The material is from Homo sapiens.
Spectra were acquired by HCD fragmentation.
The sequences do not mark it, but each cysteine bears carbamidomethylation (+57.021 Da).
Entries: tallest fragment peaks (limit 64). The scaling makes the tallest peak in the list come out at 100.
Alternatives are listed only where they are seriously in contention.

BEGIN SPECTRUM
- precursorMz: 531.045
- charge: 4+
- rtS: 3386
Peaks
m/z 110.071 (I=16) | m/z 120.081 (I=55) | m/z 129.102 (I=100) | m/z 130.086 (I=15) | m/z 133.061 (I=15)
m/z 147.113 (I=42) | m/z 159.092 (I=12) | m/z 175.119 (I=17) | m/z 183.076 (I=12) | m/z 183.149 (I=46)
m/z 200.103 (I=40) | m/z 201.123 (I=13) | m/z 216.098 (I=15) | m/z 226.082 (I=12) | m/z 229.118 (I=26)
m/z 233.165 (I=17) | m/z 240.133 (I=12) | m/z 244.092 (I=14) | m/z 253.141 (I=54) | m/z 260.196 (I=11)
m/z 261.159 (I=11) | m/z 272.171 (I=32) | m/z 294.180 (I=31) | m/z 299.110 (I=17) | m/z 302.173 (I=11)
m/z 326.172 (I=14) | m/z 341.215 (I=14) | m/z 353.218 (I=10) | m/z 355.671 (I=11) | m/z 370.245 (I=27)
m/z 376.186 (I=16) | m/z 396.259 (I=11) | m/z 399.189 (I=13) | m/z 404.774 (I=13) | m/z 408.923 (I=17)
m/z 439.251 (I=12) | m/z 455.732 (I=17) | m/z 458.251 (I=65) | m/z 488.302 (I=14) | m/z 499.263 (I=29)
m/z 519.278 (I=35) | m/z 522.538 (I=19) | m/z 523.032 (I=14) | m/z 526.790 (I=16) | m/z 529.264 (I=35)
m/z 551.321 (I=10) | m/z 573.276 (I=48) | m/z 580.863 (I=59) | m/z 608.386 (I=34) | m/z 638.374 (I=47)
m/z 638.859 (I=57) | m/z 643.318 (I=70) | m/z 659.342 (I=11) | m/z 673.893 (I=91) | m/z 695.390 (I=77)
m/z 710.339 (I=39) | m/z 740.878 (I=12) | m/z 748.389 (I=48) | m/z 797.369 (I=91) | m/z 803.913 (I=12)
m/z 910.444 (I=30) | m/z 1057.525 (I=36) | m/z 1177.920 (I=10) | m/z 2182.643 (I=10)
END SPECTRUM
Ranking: {"KQLKQPIDIFLSHDWPR": "99%"}
Modifications: none
Calculated mass: 2120.1531 Da
From protein: Lariat debranching enzyme (DBR1, Q9UK59)
Protein positions: 162-178
Neutral mass: 2120.151 Da
Stretches of unproven order: K1-L3, K4-Q5, P6-I7, D8-I9
Matched peaks: [(110.07, "H immonium"), (120.08, "b2-H2O++"), (159.09, "W immonium"), (175.12, "y1"), (201.12, "internal LS"), (229.12, "internal ID"), (233.17, "internal IF-CO"), (240.13, "b2-NH3"), (261.16, "internal IF"), (272.17, "y2"), (326.17, "internal PID"), (353.22, "b3-NH3"), (355.67, "y5++"), (370.25, "b3"), (376.19, "internal DIF"), (399.19, "y6++"), (455.73, "y7++"), (458.25, "y3"), (499.26, "y12+++"), (526.79, "precursor-NH3++++"), (529.26, "y8++"), (573.28, "y4"), (608.39, "b5-H2O"), (643.32, "y10++"), (710.34, "y5"), (748.39, "y12++"), (797.37, "y6"), (803.91, "y13-NH3++"), (910.44, "y7"), (1057.53, "y8")]